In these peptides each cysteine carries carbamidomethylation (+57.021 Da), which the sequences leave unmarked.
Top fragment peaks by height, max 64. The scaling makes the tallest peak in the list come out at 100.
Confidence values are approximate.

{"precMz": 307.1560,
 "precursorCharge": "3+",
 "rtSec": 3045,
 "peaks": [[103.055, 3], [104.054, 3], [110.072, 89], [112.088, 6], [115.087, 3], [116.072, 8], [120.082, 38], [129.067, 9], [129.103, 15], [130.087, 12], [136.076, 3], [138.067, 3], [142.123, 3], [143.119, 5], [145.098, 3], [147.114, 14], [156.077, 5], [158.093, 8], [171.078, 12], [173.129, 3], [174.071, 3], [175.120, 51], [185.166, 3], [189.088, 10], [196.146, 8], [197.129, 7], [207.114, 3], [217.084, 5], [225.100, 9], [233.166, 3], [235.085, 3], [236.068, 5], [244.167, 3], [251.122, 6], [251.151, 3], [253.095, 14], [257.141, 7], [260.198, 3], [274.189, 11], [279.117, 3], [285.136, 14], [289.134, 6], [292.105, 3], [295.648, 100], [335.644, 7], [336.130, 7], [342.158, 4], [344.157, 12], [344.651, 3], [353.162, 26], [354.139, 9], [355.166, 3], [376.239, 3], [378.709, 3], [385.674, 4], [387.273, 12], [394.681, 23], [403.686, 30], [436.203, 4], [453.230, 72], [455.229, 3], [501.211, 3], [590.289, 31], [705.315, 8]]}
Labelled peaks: {"175.120": "y1+ +R", "453.230": "y3+ +FM", "590.289": "y4+ +H", "295.648": "y4++", "705.315": "y5+ +D", "353.162": "y5++", "403.686": "y6++ +T", "158.093": "y1-NH3+", "289.134": "y2-NH3+", "436.203": "y3-NH3+", "344.157": "y5-H2O++", "344.651": "y5-NH3++", "394.681": "y6-H2O++", "197.129": "b2-H2O+", "189.088": "int. TD-CO", "217.084": "int. TD", "225.100": "int. DH-CO", "251.122": "int. FM-CO", "253.095": "int. DH", "257.141": "int. HF-CO", "279.117": "int. FM", "285.136": "int. HF", "501.211": "int. TDHF", "104.054": "immonium M", "110.072": "immonium H", "112.088": "immonium R-NH3", "120.082": "immonium F"}
Peptide call: ITDHFMR
Posterior probability: 0.99
Could also be: none in contention
Mods: none
Elemental formula: C40H62N12O11S
Monoisotopic mass: 918.4382 Da
Matched intensity: 74%
Source protein: Poly(ADP-ribose) glycohydrolase (PARG, Q86W56)
Taxon: Homo sapiens
Measured neutral mass: 918.446 Da

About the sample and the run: Species: Homo sapiens. Conditions of this sample: material: cell line; clinical group: cervical cancer; strain: ME180. Enzyme: trypsin. Fragmentation | HCD.